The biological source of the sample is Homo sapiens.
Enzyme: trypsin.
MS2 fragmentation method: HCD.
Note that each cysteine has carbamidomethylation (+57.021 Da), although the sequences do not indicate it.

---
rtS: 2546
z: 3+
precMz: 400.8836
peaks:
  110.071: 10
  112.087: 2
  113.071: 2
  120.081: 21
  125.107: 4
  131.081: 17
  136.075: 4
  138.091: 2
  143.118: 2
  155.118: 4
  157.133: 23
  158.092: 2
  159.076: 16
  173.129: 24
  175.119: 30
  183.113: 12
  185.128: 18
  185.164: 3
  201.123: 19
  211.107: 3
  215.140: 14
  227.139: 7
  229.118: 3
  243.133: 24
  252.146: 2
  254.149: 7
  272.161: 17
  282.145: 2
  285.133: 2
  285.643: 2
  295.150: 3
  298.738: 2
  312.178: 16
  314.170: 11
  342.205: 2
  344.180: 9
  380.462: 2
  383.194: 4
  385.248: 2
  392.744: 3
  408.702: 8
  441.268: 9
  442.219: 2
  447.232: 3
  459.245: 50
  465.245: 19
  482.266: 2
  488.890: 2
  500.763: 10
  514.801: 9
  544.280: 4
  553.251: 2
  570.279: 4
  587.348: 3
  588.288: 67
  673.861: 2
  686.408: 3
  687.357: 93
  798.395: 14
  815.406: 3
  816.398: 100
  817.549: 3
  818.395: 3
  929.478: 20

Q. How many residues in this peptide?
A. Number of residues: 10.

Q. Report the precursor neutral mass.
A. Result 1199.629 Da; calc: (m/z − 1.00728) × 3.

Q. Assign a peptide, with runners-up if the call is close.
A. LSALEVQ[Deamidated]FHR
ID confidence: secure

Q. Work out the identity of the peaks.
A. 816.398 is y6, 687.357 is y5, 588.288 is y4, 459.245 is y3, 175.119 is y1, 173.129 is a2, 243.133 is LE internal, 157.133 is AL-28 internal, 120.081 is imm F, 929.478 is y7, 465.245 is y7^2, 201.123 is b2, 185.128 is AL internal, 131.081 is SA-28 internal, 272.161 is b3, 159.076 is SA internal, 312.178 is y2, 215.140 is LE-28 internal, 798.395 is y6-18, 183.113 is b2-18, 314.170 is ALE internal, 110.071 is imm H, 500.763 is y8^2, 344.180 is y5^2, 408.702 is y6^2, 254.149 is b3-18, 544.280 is y9^2, 570.279 is y4-18, 229.118 is EV internal, 211.107 is EV-18 internal, 295.150 is y2-17, 285.133 is FH internal, 342.205 is LEV internal, 442.219 is y3-17, 158.092 is y1-17, 385.248 is b4, 112.087 is imm R-17

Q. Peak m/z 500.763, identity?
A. m/z 500.763 is assigned as y8^2, that is, the last 8 residues (ALEVQFHR), charge 2+.

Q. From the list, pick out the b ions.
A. b2, b3 and b4.